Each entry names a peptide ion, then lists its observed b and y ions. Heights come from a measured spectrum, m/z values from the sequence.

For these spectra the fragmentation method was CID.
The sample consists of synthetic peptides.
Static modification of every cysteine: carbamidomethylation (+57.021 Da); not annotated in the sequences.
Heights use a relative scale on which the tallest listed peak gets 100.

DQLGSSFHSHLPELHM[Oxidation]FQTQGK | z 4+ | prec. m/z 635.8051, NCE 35
204.134[2%] "y2",
217.124[1%] "y4(2+)",
244.093[100%] "b2",
281.153[1%] "y5(2+)",
332.193[1%] "y3",
357.177[38%] "b3",
366.165[1%] "b10(3+)",
369.187[1%] "y9(3+)",
412.201[1%] "y10(3+)",
414.198[5%] "b4",
428.205[2%] "y7(2+)",
433.241[3%] "y4",
436.211[2%] "b12(3+)",
444.552[2%] "y11(3+)",
479.225[1%] "b13(3+)",
496.735[5%] "y8(2+)",
501.230[3%] "b5",
516.920[4%] "b14(3+)",
548.744[6%] "b10(2+)",
553.277[67%] "y9(2+)",
556.944[9%] "y14(3+)",
561.299[5%] "y5",
562.606[9%] "b15(3+)",
588.262[9%] "b6",
602.630[99%] "y15(3+)",
605.286[21%] "b11(2+)",
611.618[10%] "b16(3+)",
617.798[29%] "y10(2+)",
651.653[12%] "y16(3+)",
653.812[2%] "b12(2+)",
660.640[6%] "b17(3+)",
666.324[38%] "y11(2+)",
680.663[21%] "y17(3+)",
708.367[2%] "y6",
709.674[70%] "y18(3+)",
718.334[34%] "b13(2+)",
722.866[54%] "y12(2+)",
735.331[3%] "b7",
774.876[3%] "b14(2+)",
779.695[2%] "b20(3+)",
791.396[6%] "y13(2+)",
798.703[4%] "b21(3+)",
834.912[7%] "y14(2+)",
843.405[3%] "b15(2+)",
855.403[7%] "y7",
872.390[2%] "b8",
903.441[4%] "y15(2+)",
916.923[1%] "b16(2+)",
959.422[1%] "b9",
992.462[2%] "y8",
1020.491[3%] "y17(2+)",
1054.486[1%] "b18(2+)",
1096.481[2%] "b10",
1209.565[1%] "b11",
1234.589[1%] "y10"

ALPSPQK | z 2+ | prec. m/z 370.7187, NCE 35
147.113[1%] "y1",
185.128[34%] "b2",
230.132[1%] "y4(2+)",
275.171[1%] "y2",
278.658[82%] "y5(2+)",
282.181[1%] "b3",
335.200[1%] "y6(2+)",
459.256[1%] "y4",
556.309[100%] "y5",
594.325[1%] "b6"

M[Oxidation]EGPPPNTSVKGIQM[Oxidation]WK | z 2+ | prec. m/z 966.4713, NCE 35
277.085[1%] "b2",
333.192[2%] "y2",
334.107[4%] "b3",
431.159[2%] "b4",
480.228[8%] "y3",
503.281[1%] "y8(2+)",
528.212[4%] "b5",
597.321[1%] "y10(2+)",
608.286[11%] "y4",
625.265[1%] "b6",
654.342[1%] "y11(2+)",
702.869[5%] "y12(2+)",
721.370[4%] "y5",
739.308[6%] "b7",
751.395[17%] "y13(2+)",
778.392[29%] "y6",
800.379[100%] "b15(2+)",
828.432[15%] "y15(2+)",
840.356[5%] "b8",
892.954[14%] "y16(2+)",
893.419[14%] "b16(2+)",
906.487[21%] "y7",
927.388[17%] "b9",
1005.555[3%] "y8",
1026.456[4%] "b10",
1092.587[12%] "y9",
1154.551[8%] "b11",
1193.635[4%] "y10",
1211.573[1%] "b12",
1307.678[2%] "y11",
1324.657[10%] "b13",
1404.730[6%] "y12",
1452.715[3%] "b14",
1501.783[7%] "y13",
1598.836[2%] "y14",
1599.750[7%] "b15",
1655.857[1%] "y15"

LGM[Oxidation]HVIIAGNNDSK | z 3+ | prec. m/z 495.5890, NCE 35
147.113[1%] "y1",
171.113[1%] "b2",
175.090[1%] "y3(2+)",
228.107[1%] "b4(2+)",
232.111[1%] "y4(2+)",
234.145[11%] "y2",
277.641[2%] "b5(2+)",
289.132[1%] "y5(2+)",
317.643[5%] "y6(2+)",
318.148[5%] "b3",
334.183[21%] "b6(2+)",
349.172[1%] "y3",
353.162[33%] "y7(2+)",
390.725[33%] "b7(2+)",
409.704[34%] "y8(2+)",
426.244[41%] "b8(2+)",
454.755[16%] "b9(2+)",
455.207[16%] "b4",
463.215[6%] "y4",
466.246[4%] "y9(2+)",
511.776[3%] "b10(2+)",
515.780[1%] "y10(2+)",
554.276[12%] "b5",
568.798[2%] "b11(2+)",
577.258[18%] "y5",
584.309[1%] "y11(2+)",
626.311[18%] "b12(2+)",
634.279[100%] "y6",
657.827[7%] "y12(2+)",
667.360[48%] "b6",
669.827[6%] "b13(2+)",
686.338[10%] "y13(2+)",
705.316[80%] "y7",
780.444[24%] "b7",
818.400[26%] "y8",
851.481[5%] "b8",
908.502[1%] "b9",
931.484[1%] "y9",
1022.545[1%] "b10",
1030.553[1%] "y10",
1167.612[1%] "y11"

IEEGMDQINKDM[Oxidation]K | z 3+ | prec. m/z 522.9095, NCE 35
147.113[1%] "y1",
243.134[13%] "b2",
269.139[1%] "y4(2+)",
294.148[5%] "y2",
326.160[1%] "y5(2+)",
372.177[2%] "b3",
382.702[1%] "y6(2+)",
409.175[1%] "y3",
429.198[1%] "b4",
446.731[3%] "y7(2+)",
504.245[3%] "y8(2+)",
537.270[1%] "y4",
560.238[1%] "b5",
569.765[1%] "y9(2+)",
598.276[15%] "y10(2+)",
637.290[8%] "b11(2+)",
651.313[1%] "y5",
662.797[100%] "y11(2+)",
675.265[1%] "b6",
727.319[30%] "y12(2+)",
764.397[1%] "y6",
803.324[1%] "b7",
892.456[1%] "y7",
916.408[1%] "b8",
1007.483[1%] "y8",
1030.451[1%] "b9",
1158.546[1%] "b10",
1273.573[1%] "b11"

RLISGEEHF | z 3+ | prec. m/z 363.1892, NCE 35
152.076[1%] "y2(2+)",
166.086[37%] "y1",
192.142[1%] "b3(2+)",
270.192[2%] "b2",
281.119[1%] "y4(2+)",
309.630[1%] "y5(2+)",
328.690[2%] "b6(2+)",
353.146[1%] "y6(2+)",
393.211[3%] "b7(2+)",
432.188[10%] "y3",
461.741[100%] "b8(2+)",
466.230[1%] "y8(2+)",
527.330[3%] "b5",
561.230[1%] "y4",
618.252[1%] "y5",
656.373[1%] "b6",
785.415[1%] "b7"

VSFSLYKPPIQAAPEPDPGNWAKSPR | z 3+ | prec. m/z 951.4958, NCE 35
272.172[1%] "y2",
334.176[2%] "b3",
359.204[5%] "y3",
413.229[1%] "b7(2+)",
421.208[2%] "b4",
429.733[2%] "y7(2+)",
458.243[2%] "y8(2+)",
487.299[6%] "y4",
506.770[100%] "y9(2+)",
510.282[4%] "b9(2+)",
534.292[4%] "b5",
558.336[8%] "y5",
564.283[3%] "y10(2+)",
612.810[27%] "y11(2+)",
666.372[4%] "b12(2+)",
677.331[3%] "y12(2+)",
697.356[6%] "b6",
725.857[41%] "y13(2+)",
744.415[7%] "y6",
750.417[1%] "b14(2+)",
761.376[8%] "y14(2+)",
796.894[6%] "y15(2+)",
825.451[5%] "b7",
858.458[9%] "y7",
863.464[7%] "b16(2+)",
915.480[23%] "y8",
917.466[14%] "y17(2+)",
922.503[3%] "b8",
969.504[3%] "b18(2+)",
1012.532[38%] "y9",
1014.518[72%] "y19(2+)",
1019.556[2%] "b9",
1078.566[19%] "y20(2+)",
1127.559[13%] "y10",
1132.640[5%] "b10",
1148.076[4%] "b21(2+)",
1160.098[26%] "y21(2+)",
1183.594[3%] "b22(2+)",
1216.640[6%] "y22(2+)",
1224.612[17%] "y11",
1247.642[5%] "b23(2+)",
1260.156[3%] "y23(2+)",
1260.699[8%] "b11",
1291.158[5%] "b24(2+)",
1331.736[7%] "b12",
1333.690[4%] "y24(2+)",
1339.684[2%] "b25(2+)",
1353.655[4%] "y12",
1402.773[23%] "b13",
1450.707[31%] "y13",
1499.826[1%] "b14",
1521.745[2%] "y14",
1592.782[1%] "y15",
1628.868[7%] "b15",
1720.840[1%] "y16",
1725.921[1%] "b16",
1840.948[24%] "b17",
1930.977[1%] "y18"

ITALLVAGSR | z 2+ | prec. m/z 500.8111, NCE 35
175.119[6%] "y1",
215.139[27%] "b2",
245.143[1%] "y5(2+)",
262.151[9%] "y2",
286.176[8%] "b3",
319.172[48%] "y3",
358.227[1%] "y7(2+)",
390.210[39%] "y4",
393.745[7%] "y8(2+)",
399.260[25%] "b4",
444.269[4%] "y9(2+)",
489.278[54%] "y5",
512.344[16%] "b5",
602.362[38%] "y6",
611.413[24%] "b6",
682.450[35%] "b7",
715.446[14%] "y7",
739.471[8%] "b8",
786.483[100%] "y8",
826.503[3%] "b9",
887.531[5%] "y9"

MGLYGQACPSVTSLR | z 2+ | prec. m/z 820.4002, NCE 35
288.203[1%] "y2",
302.153[7%] "b3",
375.235[5%] "y3",
380.222[1%] "y7(2+)",
460.237[2%] "y8(2+)",
465.217[6%] "b4",
476.283[27%] "y4",
495.755[1%] "y9(2+)",
522.238[3%] "b5",
559.785[2%] "y10(2+)",
575.351[5%] "y5",
588.296[3%] "y11(2+)",
650.297[13%] "b6",
662.383[4%] "y6",
669.827[26%] "y12(2+)",
721.334[17%] "b7",
726.369[9%] "y13(2+)",
754.880[3%] "y14(2+)",
759.436[100%] "y7",
881.364[31%] "b8",
919.467[84%] "y8",
978.417[2%] "b9",
990.504[69%] "y9",
1065.449[3%] "b10",
1118.562[18%] "y10",
1164.518[14%] "b11",
1175.584[60%] "y11",
1265.565[5%] "b12",
1338.647[8%] "y12",
1352.597[2%] "b13",
1451.731[1%] "y13",
1465.681[6%] "b14",
1508.753[1%] "y14"

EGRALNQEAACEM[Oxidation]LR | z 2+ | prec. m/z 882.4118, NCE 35
288.203[2%] "y2",
343.172[3%] "b3",
385.201[1%] "b7(2+)",
414.210[1%] "b4",
435.238[6%] "y3",
449.723[2%] "b8(2+)",
498.218[1%] "y8(2+)",
527.294[4%] "b5",
564.281[1%] "y4",
600.775[2%] "b11(2+)",
641.337[6%] "b6",
665.296[3%] "b12(2+)",
675.811[1%] "y11(2+)",
711.329[4%] "y12(2+)",
724.312[6%] "y5",
769.395[7%] "b7",
789.380[7%] "y13(2+)",
795.349[9%] "y6",
795.356[9%] "b14(2+)",
817.891[100%] "y14(2+)",
866.386[33%] "y7",
898.438[17%] "b8",
969.475[5%] "b9",
995.428[1%] "y8",
1040.512[5%] "b10",
1123.487[3%] "y9",
1200.543[4%] "b11",
1237.530[3%] "y10",
1329.585[16%] "b12",
1350.614[2%] "y11",
1421.651[4%] "y12",
1476.621[2%] "b13",
1589.705[2%] "b14"